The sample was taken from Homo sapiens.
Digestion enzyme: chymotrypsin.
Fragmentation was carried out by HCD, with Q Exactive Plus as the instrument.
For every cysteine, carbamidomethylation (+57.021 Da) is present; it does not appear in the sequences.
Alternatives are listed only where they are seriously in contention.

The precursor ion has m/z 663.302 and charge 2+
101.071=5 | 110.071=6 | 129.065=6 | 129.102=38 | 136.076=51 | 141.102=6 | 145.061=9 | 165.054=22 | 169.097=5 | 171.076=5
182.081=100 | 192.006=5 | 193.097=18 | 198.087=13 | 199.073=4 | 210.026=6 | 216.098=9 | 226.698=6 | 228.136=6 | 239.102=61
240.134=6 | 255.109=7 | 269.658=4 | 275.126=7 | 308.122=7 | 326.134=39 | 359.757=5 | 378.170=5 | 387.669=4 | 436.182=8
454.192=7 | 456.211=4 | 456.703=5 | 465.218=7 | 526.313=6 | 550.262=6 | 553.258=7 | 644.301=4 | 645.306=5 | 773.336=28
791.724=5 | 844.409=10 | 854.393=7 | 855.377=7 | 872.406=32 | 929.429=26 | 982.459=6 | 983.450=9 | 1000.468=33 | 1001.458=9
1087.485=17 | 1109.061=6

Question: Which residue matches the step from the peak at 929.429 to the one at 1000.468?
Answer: The spacing of 71.039 matches alanine (A), whose residue mass is 71.037.

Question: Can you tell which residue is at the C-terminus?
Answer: Residue: tyrosine (Y).

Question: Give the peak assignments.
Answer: 101.071 internal GA-CO | 129.065 internal GA | 136.076 immonium Y | 145.061 internal SG | 182.081 y1 | 198.087 internal GAS-H2O | 216.098 internal GAS | 228.136 internal VGA | 239.102 y2 | 308.122 y3-H2O | 326.134 y3 | 378.170 b7-H2O²⁺ | 436.182 y5-H2O | 454.192 y5 | 456.211 b9-H2O²⁺ | 456.703 b9-NH3²⁺ | 465.218 b9²⁺ | 553.258 y6 | 644.301 b6 | 773.336 b7 | 844.409 a8 | 854.393 b8-H2O | 855.377 b8-NH3 | 872.406 b8 | 929.429 b9 | 982.459 b10-H2O | 983.450 b10-NH3 | 1000.468 b10 | 1087.485 b11

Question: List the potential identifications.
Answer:
- KAENNSEVGASGY | 99%

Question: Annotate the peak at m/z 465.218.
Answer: You are looking at b9²⁺ at m/z 465.218, which corresponds to the first 9 residues (KAENNSEVG), charge 2+.